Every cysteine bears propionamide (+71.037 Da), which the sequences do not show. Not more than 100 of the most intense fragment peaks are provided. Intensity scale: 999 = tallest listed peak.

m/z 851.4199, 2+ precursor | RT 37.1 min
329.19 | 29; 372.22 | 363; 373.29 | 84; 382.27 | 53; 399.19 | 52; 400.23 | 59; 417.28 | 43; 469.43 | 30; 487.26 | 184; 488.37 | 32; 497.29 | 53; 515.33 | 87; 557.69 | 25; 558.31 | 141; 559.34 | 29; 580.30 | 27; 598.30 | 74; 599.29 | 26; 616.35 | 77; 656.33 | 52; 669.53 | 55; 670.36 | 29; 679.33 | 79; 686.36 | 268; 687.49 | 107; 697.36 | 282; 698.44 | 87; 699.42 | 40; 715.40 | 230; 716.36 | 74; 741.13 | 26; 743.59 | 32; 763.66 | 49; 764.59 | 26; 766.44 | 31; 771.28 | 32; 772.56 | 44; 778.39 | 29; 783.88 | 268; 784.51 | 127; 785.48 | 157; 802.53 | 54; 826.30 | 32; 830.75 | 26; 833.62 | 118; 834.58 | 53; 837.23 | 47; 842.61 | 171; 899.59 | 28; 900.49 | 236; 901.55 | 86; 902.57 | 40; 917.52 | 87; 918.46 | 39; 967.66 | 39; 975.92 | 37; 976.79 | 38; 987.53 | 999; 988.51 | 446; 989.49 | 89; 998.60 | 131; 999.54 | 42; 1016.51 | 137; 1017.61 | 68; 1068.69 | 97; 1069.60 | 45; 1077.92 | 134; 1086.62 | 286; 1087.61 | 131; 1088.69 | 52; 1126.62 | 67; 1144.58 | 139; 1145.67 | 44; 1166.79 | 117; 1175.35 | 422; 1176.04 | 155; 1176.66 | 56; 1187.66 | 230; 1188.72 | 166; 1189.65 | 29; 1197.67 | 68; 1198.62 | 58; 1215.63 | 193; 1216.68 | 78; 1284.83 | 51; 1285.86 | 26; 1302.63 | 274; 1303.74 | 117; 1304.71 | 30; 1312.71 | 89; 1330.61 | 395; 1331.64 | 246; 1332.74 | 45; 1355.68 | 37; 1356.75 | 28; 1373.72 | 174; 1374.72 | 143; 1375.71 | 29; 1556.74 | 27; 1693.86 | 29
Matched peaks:
ion	m/z
b4	329.19
y3	372.22
y3 13C	373.29
b5-H2O	382.27
b5	400.23
y4	487.26
y4 13C	488.37
b6-H2O	497.29
b6	515.33
y5	558.31
y5 13C	559.34
b7-H2O	598.30
b7	616.35
y6	686.36
b8-H2O	697.36
b8-H2O 13C	698.44
b8	715.40
b8 13C	716.36
y15²⁺	772.56
b9-H2O	784.51
y7	785.48
b9	802.53
precursor-H2O²⁺	842.61
y8	900.49
y8 13C	901.55
b10	917.52
b10 13C	918.46
y9	987.53
y9 13C	988.51
b11-H2O	998.60
b11-H2O 13C	999.54
b11	1016.51
b11 13C	1017.61
y10	1086.62
y10 13C	1087.61
b12-H2O	1126.62
b12	1144.58
b12 13C	1145.67
y11	1187.66
y11 13C	1188.72
b13-H2O	1197.67
b13	1215.63
b13 13C	1216.68
y12	1302.63
y12 13C	1303.74
b14-H2O	1312.71
b14	1330.61
b14 13C	1331.64
y13-H2O	1355.68
y13	1373.72
y13 13C	1374.72
Match: TGGLADTVSDVQADPQK (almost certain, 99%)
Chemical formula: C70H116N20O29 | Calculated monoisotopic mass: 1700.8217 Da | Stretches of unproven order: T1-G2, G3-L4, P15-K17

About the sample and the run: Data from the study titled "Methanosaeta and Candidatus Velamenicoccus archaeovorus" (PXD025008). Sample details: run type: fraction series; organism: Methanosaeta and Candidatus Velamenicoccus archaeovorus (enrichment culture); material: cells; medium: methanogenic medium with limonene as carbon source; extract: 10 000 S pellet (10kS cells); fraction: gel slice 02. The protease here was trypsin. Instrument and fragmentation method: LTQ Orbitrap Velos, CID. Fragment tolerance: 0.5 m/z.